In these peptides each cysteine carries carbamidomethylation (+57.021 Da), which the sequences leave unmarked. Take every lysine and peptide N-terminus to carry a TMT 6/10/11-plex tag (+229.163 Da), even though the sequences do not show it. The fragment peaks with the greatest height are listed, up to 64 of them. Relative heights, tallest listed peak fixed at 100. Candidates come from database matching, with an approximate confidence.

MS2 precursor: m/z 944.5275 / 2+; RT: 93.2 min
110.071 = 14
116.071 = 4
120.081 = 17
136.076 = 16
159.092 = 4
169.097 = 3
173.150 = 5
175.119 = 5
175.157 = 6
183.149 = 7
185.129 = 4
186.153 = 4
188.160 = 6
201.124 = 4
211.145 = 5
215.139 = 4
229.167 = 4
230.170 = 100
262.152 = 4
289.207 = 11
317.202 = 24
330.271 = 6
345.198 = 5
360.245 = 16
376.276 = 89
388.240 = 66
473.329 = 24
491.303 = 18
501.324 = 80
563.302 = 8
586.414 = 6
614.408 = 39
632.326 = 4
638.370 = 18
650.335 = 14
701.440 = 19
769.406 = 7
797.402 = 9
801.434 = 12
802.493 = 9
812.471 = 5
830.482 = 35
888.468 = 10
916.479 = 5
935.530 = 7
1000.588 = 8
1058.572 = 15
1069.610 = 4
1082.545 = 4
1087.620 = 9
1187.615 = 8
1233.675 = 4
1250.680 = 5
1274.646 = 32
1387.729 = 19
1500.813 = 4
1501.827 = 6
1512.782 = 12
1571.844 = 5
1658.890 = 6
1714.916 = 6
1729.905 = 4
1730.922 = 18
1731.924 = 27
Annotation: y1 +K = 376.276, y2 +D = 491.303, y3 +F = 638.370, y4 +Y = 801.434, y5 +S = 888.468, y7 +LG = 1058.572, y8 +E = 1187.615, y9 +S = 1274.646, y10 +I = 1387.729, y11 +I = 1500.813, y12 +A = 1571.844, b1 +S = 317.202, b2 +A = 388.240, b3 +I = 501.324, b4 +I = 614.408, b5 +S = 701.440, b6 +E = 830.482, b8 +LG = 1000.588, b9 +S = 1087.620, b10 +Y = 1250.680, b12 +FD = 1512.782, b6-18 = 812.471, b9-18 = 1069.610, a1 = 289.207, a2 = 360.245, a3 = 473.329, a4 = 586.414, a6 = 802.493, p-18^2 = 935.530, internal AI = 185.129, internal IS = 201.124, immonium F = 120.081, immonium Y = 136.076, intact tag = 230.170, y11+i = 1501.827
Peptide call: SAIISELGSYFDK
Conf.: very strong, 99%
Chemical formula: C81[13C]8H140N16[15N]2O26
Calculated monoisotopic mass: 1887.0395 Da
Explained intensity: 79%
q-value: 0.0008
Neutral mass: 1887.040 Da
Cleavage: one end was not made by the enzyme

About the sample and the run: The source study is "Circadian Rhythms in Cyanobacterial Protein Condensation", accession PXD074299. Organism of origin: Synechococcus elongatus PCC 7942 = FACHB-805. Protease for the digest: trypsin. Precursors were fragmented using HCD; instrument: Orbitrap Fusion Lumos.